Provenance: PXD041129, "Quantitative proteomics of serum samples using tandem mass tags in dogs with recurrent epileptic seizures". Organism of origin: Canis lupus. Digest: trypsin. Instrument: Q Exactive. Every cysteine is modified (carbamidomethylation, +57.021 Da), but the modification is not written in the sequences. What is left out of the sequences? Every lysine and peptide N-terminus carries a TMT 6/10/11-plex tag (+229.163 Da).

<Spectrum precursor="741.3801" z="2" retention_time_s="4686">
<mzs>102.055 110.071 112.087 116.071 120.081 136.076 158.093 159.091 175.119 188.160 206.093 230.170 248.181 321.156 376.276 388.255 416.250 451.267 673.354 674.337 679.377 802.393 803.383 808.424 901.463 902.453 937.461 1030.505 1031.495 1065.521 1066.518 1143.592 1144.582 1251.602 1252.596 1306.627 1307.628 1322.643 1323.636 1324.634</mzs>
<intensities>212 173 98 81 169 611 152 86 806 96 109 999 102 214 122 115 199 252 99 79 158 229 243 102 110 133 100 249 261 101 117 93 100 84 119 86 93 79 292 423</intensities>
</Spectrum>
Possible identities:
  WQEEVELYR with an M+1 precursor (45%)
  WQ[Deamidated]EEVELYR (45%)
Deamidation and a 13C precursor both add about 1 Da.
From protein: Apolipoprotein A-I (APOA1, P02648)
Taxon: Canis lupus
Fragment matches (first sequence):
  175.119 y1 +R
  451.267 y3 +LY
  679.377 y5 +VE
  808.424 y6 +E
  937.461 y7 +E
  1065.521 y8 +Q
  416.250 b1 +W
  673.354 b3 +QE
  802.393 b4 +E
  901.463 b5 +V
  1030.505 b6 +E
  1143.592 b7 +L
  158.093 y1-NH3
  321.156 y2-NH3
  388.255 a1
  102.055 imm(E)
  112.087 imm(R-NH3)
  136.076 imm(Y)
  159.091 imm(W)
  230.170 intact tag
  1066.518 y8 13C